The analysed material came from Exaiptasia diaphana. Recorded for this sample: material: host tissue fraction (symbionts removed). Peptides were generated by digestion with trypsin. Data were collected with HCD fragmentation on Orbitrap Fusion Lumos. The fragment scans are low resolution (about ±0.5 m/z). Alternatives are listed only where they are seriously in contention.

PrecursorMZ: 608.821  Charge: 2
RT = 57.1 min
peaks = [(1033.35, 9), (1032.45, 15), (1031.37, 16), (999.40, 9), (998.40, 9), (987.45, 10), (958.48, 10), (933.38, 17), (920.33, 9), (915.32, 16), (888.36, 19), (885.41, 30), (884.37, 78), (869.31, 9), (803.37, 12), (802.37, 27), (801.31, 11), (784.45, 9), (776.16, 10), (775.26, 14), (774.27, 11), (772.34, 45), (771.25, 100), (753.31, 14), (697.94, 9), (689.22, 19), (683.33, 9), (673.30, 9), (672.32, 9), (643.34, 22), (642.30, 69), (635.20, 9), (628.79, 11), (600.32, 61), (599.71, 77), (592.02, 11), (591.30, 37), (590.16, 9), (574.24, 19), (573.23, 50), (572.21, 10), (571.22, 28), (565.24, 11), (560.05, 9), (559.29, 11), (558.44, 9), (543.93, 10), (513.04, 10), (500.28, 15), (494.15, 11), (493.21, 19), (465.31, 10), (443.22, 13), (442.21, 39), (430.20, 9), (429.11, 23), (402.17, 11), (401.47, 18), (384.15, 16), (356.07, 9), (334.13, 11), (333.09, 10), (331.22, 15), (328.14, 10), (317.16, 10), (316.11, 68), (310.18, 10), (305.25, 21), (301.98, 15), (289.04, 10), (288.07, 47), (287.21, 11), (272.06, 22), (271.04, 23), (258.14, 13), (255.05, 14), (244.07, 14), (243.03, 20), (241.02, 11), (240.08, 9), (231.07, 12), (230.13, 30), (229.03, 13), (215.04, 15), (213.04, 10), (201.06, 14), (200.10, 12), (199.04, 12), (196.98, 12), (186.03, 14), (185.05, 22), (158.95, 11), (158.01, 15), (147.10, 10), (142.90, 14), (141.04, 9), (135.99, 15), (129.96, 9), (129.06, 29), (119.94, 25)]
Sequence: (cam)-QFLEAEGLPR
Est. probability: 85%
Could also be: none of these - 15%
PTMs: carbamidomethylation on the N-terminus
Molecular formula: C54H85N15O17
Matched intensity: 40%
Protein: Sorting nexin-2 (A0A913Y7U5)
Protein's organism: Exaiptasia diaphana
Observed mass: 1215.627 Da
Order not shown by the fragments: G7-L8, P9-R10
Interpreted peaks: y2 (272.06), y4 (442.21), y5 (571.22), y6 (642.30), y7 (771.25), y8 (884.37), y9 (1031.37), b1 (186.03), b2 (333.09), b6 (775.26), y2-NH3 (255.05), y7-H2O (753.31), b2-NH3 (316.11), b3-NH3 (429.11), a1 or y1-NH3 (158.01), precursor-H2O(2+) (599.71), imm F (119.94), b3-NH3 13C (430.20), y4 13C (443.22), y5 13C (572.21), y6 13C (643.34), y7 13C (772.34), y8 13C (885.41)